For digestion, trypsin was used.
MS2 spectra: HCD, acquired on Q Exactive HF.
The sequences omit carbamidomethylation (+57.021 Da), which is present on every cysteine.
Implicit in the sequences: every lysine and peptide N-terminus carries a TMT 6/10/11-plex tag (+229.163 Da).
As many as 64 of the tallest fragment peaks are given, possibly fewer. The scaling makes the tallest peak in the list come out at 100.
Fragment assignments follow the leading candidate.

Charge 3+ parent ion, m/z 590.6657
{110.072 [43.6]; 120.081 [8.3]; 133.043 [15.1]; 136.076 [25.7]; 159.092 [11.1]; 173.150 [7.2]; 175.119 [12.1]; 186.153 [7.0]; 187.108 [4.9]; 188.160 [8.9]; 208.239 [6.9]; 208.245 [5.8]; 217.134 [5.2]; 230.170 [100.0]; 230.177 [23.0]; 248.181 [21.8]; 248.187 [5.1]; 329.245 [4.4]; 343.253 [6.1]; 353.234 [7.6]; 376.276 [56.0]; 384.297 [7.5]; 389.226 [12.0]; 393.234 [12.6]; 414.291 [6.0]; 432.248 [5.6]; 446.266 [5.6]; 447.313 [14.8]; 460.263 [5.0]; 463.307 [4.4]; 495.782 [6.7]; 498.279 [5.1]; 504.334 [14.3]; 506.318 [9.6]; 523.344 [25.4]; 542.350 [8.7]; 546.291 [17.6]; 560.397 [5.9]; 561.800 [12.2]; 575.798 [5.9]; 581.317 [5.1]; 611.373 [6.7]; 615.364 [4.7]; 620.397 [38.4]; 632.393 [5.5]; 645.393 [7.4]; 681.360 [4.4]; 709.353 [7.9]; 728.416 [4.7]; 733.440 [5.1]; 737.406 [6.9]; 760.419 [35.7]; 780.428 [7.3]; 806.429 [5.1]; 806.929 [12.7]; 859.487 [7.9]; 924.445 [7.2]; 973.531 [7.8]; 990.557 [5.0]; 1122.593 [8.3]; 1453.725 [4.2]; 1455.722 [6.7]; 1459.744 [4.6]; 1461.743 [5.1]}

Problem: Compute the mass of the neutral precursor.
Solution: The expression (m/z − 1.00728) × 3 evaluates to 1768.975 Da.

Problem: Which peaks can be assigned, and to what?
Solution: 120.081 imm. F | 133.043 imm. C(cam) | 136.076 imm. Y | 230.170 cleaved tag | 376.276 y1+ | 389.226 b4++ | 393.234 b1+ | 495.782 b6++ | 506.318 b2+ | 523.344 y2+ | 575.798 b7++ | 620.397 y3+ | 645.393 b3-NH3+ | 760.419 b4-NH3+ | 780.428 y4+ | 859.487 b5-NH3+ | 973.531 b6-NH3+ | 990.557 b6+

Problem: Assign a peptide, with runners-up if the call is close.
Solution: YLRDVNCPFK, probability 0.99

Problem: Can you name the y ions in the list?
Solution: y1, y2, y3 and y4.